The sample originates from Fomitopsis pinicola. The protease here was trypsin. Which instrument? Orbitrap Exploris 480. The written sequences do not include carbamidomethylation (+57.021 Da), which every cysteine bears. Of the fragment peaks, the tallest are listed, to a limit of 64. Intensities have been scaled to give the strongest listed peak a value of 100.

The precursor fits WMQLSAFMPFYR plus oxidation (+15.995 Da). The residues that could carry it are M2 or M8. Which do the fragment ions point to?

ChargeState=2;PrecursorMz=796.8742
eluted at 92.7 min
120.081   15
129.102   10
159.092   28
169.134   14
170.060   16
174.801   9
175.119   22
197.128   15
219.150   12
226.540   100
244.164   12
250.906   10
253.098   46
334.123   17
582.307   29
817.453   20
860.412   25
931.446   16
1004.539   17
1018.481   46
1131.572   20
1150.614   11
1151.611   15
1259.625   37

Ion evidence (y(6) at 860.412, y(8) at 1018.481 and y(10) at 1259.625) fits M2, not M8. The modification is on M2: WM[Oxidation]QLSAFMPFYR.

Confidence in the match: very strong
Ions assigned:
m/z 120.081: Imm-F
m/z 159.092: Imm-W
m/z 175.119: y(1)
m/z 334.123: b(2)
m/z 582.307: y(4)
m/z 860.412: y(6)
m/z 931.446: y(7)
m/z 1018.481: y(8)
m/z 1131.572: y(9)
m/z 1259.625: y(10)